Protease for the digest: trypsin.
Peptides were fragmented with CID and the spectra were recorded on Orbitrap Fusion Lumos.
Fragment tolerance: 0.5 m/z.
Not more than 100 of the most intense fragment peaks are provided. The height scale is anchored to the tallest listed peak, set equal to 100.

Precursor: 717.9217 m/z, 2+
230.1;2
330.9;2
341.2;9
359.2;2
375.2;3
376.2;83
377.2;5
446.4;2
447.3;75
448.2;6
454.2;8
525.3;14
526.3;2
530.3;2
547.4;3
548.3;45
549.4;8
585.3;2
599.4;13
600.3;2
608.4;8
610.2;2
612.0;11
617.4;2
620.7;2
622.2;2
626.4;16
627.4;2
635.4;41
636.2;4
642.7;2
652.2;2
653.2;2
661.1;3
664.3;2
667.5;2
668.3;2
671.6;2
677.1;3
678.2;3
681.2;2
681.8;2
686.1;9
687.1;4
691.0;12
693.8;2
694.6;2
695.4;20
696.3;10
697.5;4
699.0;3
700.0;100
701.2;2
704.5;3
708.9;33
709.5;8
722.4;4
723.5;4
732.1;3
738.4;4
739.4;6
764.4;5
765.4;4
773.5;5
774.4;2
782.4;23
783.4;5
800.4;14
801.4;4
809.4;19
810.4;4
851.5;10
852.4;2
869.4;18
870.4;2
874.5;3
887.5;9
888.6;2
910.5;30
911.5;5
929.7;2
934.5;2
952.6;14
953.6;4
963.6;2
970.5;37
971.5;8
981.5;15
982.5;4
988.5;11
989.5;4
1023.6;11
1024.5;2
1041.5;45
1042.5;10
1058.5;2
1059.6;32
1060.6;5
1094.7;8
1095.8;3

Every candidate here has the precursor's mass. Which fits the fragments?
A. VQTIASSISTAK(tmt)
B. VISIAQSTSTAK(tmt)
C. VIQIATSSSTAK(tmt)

C
Ion types: b and y; matched: 11 for A, 11 for B and 20 for C.

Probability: 99%
Fragment assignments: 341.2 = b3, 376.2 = y1, 377.2 = y1 isotope, 447.3 = y2, 448.2 = y2 isotope, 454.2 = b4, 525.3 = b5, 526.3 = b5 isotope, 530.3 = y3-H2O, 548.3 = y3, 549.4 = y3 isotope, 608.4 = b6-H2O, 612.0 = y10^2, 617.4 = y4-H2O, 626.4 = b6, 627.4 = b6 isotope, 635.4 = y4, 636.2 = y4 isotope, 695.4 = b7-H2O, 696.3 = b7-H2O isotope, 704.5 = y5-H2O, 708.9 = p-H2O^2, 722.4 = y5, 782.4 = b8-H2O, 800.4 = b8, 801.4 = b8 isotope, 809.4 = y6, 810.4 = y6 isotope, 869.4 = b9-H2O, 887.5 = b9, 888.6 = b9 isotope, 910.5 = y7, 911.5 = y7 isotope, 963.6 = y8-H2O, 970.5 = b10-H2O, 981.5 = y8, 982.5 = y8 isotope, 988.5 = b10, 989.5 = b10 isotope, 1041.5 = b11-H2O, 1059.6 = b11, 1060.6 = b11 isotope, 1094.7 = y9, 1095.8 = y9 isotope